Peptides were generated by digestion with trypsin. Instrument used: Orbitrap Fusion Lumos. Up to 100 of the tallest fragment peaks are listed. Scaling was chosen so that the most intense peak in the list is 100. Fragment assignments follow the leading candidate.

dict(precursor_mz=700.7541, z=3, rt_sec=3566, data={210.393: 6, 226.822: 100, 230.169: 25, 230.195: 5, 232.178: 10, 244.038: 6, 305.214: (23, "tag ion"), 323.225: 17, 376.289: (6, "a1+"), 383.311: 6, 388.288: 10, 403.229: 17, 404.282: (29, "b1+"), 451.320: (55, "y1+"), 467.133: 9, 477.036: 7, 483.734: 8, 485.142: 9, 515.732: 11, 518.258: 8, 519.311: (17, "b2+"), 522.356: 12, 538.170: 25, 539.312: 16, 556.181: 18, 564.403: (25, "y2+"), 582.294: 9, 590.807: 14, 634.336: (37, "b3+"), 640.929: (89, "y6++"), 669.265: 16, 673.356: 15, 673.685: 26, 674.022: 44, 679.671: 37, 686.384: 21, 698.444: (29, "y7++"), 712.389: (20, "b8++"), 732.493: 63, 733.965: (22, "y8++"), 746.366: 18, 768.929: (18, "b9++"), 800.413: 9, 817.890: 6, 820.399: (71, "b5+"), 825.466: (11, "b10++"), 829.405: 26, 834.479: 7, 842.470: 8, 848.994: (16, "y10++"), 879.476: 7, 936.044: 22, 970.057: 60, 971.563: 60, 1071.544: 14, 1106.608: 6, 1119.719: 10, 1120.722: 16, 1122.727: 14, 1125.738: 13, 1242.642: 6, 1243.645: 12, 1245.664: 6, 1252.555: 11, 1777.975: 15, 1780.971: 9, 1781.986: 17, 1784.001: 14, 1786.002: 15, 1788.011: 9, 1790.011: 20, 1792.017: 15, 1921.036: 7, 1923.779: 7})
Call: [TMTpro]-VDDAN[Deamidated]GK[TMTpro]NILK[TMTpro]
Confidence in the match: weak, 50%
Alternative assignments: [TMTpro]-VDDAN[Deamidated]GK[TMTpro]NLLK[TMTpro] [weak, 50%]